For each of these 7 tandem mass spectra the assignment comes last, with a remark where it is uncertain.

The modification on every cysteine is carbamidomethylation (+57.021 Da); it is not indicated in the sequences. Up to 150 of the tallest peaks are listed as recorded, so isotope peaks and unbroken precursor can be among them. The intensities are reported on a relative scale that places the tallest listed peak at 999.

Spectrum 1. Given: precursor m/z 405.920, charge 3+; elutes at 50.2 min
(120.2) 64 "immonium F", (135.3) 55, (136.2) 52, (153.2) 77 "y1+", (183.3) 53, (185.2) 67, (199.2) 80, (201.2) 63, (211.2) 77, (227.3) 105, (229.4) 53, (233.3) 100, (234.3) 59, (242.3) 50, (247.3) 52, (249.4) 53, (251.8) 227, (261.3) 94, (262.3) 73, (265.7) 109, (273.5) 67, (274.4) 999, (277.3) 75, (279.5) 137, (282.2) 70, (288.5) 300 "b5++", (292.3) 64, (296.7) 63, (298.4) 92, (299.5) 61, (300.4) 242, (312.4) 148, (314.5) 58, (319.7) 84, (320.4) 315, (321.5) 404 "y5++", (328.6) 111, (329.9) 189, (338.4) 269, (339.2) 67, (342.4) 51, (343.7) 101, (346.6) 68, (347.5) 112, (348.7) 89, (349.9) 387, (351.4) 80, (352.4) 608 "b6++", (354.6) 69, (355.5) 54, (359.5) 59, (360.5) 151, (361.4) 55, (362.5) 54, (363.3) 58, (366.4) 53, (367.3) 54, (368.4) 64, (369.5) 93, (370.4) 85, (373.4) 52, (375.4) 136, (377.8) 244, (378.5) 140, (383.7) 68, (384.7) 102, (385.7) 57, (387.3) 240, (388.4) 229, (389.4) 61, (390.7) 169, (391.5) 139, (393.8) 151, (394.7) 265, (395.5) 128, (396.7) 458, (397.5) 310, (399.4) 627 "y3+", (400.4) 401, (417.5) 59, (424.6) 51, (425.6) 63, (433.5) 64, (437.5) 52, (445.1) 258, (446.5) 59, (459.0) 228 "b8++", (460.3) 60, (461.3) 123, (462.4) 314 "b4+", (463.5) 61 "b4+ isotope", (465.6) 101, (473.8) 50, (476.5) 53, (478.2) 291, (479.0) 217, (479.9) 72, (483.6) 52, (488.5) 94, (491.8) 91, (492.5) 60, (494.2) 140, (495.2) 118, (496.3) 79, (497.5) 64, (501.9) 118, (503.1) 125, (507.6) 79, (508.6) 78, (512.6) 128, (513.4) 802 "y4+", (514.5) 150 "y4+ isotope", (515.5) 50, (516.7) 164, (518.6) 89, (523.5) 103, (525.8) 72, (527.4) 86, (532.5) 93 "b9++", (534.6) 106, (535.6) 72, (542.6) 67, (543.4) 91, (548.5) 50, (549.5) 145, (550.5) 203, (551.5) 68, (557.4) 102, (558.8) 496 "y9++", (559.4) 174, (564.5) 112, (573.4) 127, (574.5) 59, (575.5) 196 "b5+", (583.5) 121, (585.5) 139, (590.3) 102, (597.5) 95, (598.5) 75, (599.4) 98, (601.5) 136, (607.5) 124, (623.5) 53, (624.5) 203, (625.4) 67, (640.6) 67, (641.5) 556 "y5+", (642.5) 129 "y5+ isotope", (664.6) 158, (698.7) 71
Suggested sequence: VK(+6.02)DILQNVFK(+6.02) [very strong, 99%]
Share of listed intensity explained: 24%
From protein: ATP-dependent DNA helicase Q1 (RECQL, P46063)
Precursor neutral mass: 1214.738 Da

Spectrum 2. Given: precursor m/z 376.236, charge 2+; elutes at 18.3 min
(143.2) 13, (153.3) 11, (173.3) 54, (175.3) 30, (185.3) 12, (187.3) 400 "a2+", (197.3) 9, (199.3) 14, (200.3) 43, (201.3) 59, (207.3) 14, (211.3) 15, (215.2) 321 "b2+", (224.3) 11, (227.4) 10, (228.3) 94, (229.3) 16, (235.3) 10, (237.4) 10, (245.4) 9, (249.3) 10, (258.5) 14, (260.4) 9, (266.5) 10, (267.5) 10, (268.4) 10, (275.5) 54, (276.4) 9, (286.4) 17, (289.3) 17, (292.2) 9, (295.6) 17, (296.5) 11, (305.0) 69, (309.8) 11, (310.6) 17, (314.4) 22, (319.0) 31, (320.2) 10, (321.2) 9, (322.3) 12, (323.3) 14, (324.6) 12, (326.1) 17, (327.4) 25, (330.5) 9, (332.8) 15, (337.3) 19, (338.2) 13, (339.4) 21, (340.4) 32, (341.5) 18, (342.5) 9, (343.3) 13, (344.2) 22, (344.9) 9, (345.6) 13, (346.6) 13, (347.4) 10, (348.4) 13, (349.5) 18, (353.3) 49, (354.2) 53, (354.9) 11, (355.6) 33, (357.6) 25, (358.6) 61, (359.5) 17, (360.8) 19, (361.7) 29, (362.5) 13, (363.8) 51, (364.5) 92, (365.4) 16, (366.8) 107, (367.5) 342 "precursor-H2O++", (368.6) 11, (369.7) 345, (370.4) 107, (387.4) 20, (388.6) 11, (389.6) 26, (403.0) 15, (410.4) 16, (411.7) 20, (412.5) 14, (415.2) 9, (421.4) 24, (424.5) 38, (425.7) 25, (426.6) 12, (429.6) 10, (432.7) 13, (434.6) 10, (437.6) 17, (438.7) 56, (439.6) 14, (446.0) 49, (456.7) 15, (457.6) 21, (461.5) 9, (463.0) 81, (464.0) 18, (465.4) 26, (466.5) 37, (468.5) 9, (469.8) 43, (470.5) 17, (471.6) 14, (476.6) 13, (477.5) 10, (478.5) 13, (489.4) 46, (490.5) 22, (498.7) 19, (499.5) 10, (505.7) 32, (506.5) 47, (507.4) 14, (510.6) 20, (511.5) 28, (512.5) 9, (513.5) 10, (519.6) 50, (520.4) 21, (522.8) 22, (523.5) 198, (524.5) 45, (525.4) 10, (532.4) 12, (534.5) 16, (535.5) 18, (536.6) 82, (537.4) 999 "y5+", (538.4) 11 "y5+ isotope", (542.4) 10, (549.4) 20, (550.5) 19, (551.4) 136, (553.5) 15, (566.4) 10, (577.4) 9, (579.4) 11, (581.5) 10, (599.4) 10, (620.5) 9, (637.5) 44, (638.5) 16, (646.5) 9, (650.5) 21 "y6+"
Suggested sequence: TLAEIAK(+6.02) [moderate, 80%] or another sequence or form [very weak, 20%]
Precursor neutral mass: 750.457 Da

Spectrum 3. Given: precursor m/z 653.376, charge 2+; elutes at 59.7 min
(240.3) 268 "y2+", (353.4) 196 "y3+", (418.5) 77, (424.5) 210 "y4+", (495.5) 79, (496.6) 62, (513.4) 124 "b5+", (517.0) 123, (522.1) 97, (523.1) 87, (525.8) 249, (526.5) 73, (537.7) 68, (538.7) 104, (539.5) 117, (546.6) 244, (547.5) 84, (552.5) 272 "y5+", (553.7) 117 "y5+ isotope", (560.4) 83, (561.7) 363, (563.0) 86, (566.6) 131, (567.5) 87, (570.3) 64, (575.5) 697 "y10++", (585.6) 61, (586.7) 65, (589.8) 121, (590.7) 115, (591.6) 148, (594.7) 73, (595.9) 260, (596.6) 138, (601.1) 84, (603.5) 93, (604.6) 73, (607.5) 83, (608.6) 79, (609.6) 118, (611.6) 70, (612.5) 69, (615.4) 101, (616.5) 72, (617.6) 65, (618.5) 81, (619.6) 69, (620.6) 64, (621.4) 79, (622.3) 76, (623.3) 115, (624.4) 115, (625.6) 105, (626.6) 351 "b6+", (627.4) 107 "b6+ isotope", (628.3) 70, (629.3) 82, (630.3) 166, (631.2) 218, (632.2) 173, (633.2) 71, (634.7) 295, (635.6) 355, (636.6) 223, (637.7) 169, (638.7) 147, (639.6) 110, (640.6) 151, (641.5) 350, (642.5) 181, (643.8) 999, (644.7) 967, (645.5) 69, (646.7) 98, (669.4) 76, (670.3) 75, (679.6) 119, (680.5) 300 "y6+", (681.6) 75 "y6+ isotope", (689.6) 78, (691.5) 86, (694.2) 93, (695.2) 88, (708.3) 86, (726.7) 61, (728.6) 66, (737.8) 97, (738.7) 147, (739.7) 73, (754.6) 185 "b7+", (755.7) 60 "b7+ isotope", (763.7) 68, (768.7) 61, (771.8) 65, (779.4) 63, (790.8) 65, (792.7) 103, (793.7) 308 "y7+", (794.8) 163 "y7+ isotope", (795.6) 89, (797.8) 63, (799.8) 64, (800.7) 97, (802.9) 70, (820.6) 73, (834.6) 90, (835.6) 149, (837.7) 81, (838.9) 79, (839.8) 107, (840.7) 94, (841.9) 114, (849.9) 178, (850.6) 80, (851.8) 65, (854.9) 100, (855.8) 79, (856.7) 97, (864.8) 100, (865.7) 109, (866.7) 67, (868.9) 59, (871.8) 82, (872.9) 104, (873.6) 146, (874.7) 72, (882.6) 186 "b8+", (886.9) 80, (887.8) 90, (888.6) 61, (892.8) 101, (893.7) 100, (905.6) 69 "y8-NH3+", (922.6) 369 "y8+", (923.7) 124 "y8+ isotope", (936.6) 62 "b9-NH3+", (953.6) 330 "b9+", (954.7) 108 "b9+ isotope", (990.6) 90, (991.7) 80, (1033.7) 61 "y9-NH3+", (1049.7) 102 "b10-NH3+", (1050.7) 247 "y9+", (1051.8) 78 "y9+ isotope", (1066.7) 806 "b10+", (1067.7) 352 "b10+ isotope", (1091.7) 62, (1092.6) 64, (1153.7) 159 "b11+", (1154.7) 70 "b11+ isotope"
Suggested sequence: GVVQELQQAISK(+6.02) [very strong, 99%]
Share of listed intensity explained: 31%
From protein: Elongation factor 1-delta (EEF1D, P29692)
Precursor neutral mass: 1304.737 Da

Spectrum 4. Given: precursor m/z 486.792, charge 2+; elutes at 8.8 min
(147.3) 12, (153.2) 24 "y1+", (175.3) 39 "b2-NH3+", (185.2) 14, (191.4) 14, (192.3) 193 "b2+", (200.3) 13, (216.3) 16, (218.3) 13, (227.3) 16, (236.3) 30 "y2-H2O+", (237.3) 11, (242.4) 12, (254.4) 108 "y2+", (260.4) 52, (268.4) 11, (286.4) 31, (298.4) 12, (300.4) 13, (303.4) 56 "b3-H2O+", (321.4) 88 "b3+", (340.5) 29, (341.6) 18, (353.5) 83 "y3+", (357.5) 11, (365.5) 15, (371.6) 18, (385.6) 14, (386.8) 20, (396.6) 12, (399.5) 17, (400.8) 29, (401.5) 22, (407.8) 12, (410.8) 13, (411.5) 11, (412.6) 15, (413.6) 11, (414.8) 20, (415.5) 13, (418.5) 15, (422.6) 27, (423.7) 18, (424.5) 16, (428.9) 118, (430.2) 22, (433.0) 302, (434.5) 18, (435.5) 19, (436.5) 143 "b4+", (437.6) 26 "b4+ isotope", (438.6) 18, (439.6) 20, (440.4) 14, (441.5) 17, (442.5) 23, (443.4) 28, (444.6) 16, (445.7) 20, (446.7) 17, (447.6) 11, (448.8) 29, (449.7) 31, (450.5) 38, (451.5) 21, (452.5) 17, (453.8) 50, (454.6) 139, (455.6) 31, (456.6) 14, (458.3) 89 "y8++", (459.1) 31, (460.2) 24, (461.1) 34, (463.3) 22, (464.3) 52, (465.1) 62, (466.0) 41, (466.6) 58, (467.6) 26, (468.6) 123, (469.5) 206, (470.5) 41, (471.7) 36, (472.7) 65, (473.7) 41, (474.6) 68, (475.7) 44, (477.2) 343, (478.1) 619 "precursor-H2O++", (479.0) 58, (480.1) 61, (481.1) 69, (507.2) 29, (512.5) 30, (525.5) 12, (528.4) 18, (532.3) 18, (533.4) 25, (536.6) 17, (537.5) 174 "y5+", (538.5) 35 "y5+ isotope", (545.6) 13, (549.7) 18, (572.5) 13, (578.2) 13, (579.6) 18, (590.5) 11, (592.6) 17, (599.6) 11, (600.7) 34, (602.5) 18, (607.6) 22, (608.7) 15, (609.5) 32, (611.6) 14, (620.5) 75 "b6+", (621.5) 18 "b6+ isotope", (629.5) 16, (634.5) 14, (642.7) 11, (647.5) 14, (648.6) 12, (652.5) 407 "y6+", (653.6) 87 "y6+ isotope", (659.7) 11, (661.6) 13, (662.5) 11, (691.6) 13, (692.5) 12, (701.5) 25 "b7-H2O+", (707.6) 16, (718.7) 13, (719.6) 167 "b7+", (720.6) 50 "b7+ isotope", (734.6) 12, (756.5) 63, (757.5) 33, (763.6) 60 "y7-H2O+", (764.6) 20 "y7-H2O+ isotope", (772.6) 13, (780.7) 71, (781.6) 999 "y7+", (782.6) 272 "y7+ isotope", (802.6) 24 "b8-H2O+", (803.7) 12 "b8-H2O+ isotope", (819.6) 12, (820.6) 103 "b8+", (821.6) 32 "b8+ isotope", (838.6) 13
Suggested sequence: GK(+6.02)EDALVTK(+6.02) [very strong, 99%]
Share of listed intensity explained: 51%
From protein: rRNA 2'-O-methyltransferase fibrillarin (FBL, P22087)
Precursor neutral mass: 971.569 Da

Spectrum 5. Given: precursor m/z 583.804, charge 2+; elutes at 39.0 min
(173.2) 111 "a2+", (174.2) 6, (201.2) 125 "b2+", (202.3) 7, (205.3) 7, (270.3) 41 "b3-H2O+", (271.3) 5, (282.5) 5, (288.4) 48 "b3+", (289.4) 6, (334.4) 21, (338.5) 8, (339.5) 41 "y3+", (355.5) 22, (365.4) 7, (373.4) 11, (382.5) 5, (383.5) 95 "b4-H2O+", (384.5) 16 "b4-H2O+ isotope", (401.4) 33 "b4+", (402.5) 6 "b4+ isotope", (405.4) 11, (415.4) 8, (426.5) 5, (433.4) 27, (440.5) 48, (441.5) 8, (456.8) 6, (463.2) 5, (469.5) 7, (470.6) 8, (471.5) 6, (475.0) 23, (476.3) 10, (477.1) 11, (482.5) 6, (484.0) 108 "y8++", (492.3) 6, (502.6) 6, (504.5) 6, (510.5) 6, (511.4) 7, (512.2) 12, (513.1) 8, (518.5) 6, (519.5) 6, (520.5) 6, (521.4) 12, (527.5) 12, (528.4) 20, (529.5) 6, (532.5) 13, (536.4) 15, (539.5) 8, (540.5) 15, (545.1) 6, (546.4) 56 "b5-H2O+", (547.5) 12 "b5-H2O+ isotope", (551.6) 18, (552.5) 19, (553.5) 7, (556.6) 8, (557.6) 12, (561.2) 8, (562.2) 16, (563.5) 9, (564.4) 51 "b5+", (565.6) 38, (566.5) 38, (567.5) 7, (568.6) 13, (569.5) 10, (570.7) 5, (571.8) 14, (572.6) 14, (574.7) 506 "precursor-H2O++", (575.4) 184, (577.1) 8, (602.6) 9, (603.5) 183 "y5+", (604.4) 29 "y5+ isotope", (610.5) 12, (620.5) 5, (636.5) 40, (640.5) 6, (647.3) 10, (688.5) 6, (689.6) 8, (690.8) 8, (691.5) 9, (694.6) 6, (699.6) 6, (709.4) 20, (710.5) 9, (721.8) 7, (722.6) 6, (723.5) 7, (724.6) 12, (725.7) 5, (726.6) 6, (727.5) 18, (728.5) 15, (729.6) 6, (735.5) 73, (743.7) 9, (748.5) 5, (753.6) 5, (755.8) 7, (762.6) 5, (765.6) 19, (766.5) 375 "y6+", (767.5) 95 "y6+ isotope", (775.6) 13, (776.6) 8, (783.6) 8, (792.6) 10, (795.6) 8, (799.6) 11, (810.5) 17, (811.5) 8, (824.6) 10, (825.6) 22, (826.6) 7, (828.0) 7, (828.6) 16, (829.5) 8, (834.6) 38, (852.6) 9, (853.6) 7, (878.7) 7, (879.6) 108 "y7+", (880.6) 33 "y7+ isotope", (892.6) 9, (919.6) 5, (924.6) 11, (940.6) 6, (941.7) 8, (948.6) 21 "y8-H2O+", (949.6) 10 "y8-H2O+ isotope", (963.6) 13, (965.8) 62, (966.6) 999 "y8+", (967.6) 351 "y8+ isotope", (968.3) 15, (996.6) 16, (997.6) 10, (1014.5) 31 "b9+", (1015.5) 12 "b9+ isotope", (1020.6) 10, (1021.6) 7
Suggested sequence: SISLYYTGEK(+6.02) [very strong, 99%]
Share of listed intensity explained: 68%
From protein: Nucleolin (NCL, P19338)
Precursor neutral mass: 1165.593 Da

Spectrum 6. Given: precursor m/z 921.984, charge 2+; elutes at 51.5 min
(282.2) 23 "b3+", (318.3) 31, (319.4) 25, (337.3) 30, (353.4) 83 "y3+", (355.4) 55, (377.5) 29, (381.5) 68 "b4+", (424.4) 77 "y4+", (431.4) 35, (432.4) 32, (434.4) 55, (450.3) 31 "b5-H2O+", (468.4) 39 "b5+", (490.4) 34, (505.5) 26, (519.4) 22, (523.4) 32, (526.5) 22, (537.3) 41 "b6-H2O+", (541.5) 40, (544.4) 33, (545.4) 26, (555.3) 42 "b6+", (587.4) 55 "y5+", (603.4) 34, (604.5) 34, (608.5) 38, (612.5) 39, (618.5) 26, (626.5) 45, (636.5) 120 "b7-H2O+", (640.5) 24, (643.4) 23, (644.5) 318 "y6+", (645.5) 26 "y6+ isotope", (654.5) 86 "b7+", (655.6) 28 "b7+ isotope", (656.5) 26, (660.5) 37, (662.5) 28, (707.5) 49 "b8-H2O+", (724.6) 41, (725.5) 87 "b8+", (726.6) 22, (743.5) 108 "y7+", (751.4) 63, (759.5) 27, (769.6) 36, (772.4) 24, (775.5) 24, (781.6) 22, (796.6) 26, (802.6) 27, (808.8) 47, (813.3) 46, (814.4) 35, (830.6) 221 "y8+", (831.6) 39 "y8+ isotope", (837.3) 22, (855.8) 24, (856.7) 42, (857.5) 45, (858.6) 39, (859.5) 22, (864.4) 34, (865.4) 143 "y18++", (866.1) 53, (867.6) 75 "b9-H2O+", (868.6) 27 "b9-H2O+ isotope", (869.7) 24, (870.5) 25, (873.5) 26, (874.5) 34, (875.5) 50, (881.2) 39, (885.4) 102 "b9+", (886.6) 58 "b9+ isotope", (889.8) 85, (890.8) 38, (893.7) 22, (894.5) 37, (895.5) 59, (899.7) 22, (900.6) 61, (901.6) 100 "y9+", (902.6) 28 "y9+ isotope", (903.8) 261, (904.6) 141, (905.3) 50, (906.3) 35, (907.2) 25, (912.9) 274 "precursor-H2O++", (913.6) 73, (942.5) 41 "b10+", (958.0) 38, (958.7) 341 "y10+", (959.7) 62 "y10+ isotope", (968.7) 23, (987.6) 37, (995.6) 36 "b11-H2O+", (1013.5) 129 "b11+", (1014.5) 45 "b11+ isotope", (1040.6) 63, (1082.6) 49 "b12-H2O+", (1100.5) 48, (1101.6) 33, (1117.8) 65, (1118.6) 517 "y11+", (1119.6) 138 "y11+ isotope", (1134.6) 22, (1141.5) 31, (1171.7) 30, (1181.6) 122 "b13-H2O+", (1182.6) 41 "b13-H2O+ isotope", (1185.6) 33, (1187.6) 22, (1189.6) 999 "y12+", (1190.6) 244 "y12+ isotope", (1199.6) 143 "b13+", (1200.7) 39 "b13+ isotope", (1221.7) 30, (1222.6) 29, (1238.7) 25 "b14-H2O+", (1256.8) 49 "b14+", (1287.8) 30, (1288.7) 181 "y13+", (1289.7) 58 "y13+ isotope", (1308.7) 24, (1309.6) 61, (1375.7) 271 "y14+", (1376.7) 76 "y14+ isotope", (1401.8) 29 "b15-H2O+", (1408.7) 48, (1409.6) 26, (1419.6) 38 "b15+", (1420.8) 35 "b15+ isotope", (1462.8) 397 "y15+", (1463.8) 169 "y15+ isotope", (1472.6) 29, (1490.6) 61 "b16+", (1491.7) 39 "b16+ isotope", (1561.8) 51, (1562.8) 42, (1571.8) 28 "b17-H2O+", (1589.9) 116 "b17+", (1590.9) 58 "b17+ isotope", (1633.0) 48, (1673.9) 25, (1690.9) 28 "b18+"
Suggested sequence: LPAVSSVACGASVGYAVTK(+6.02) [very strong, 99%]
Share of listed intensity explained: 66%
From protein: Regulator of chromosome condensation (RCC1, P18754)
Precursor neutral mass: 1841.953 Da

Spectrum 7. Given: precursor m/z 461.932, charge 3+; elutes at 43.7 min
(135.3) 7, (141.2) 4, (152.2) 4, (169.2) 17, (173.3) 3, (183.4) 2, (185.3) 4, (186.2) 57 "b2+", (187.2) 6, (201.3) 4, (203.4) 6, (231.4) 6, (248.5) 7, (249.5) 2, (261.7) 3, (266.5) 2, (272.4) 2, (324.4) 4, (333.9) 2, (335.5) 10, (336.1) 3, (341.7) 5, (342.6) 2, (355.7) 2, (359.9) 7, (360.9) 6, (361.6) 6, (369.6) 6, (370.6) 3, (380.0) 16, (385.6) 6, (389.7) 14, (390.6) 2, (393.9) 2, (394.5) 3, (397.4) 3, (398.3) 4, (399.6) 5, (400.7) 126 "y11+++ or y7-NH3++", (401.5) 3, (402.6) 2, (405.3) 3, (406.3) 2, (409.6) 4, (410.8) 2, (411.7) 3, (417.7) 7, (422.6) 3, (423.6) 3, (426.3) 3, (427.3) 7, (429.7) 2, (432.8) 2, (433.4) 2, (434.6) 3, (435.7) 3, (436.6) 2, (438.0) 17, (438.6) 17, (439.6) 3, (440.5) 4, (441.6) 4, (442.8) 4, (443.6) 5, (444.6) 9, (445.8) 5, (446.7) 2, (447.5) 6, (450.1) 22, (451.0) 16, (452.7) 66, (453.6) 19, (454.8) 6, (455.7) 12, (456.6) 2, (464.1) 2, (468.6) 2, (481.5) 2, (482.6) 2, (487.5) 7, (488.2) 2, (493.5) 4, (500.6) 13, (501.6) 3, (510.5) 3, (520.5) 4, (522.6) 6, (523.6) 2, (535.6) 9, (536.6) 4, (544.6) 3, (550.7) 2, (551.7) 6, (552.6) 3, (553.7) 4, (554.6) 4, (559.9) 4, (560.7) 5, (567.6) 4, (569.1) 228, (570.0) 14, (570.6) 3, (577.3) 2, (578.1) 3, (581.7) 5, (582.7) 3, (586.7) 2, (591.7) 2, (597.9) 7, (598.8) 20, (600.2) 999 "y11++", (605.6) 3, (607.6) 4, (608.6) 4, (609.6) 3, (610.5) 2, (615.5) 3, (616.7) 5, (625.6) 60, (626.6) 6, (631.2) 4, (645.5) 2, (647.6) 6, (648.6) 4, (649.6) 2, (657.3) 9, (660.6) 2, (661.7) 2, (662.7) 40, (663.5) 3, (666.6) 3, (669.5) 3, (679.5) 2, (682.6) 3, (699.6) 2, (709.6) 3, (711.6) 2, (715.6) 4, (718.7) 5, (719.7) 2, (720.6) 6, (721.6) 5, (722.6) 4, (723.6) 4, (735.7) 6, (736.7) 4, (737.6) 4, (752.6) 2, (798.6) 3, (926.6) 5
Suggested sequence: ANPQVGVAFPHIK(+6.02) [weak, 40%] or another sequence or form [weak, 60%]
Precursor neutral mass: 1382.774 Da

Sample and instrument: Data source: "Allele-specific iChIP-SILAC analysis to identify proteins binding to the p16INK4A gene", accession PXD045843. Sample from Homo sapiens. The digestion used trypsin. Acquired on LTQ Orbitrap Velos with CID. Fragment m/z values are accurate only to about 0.5.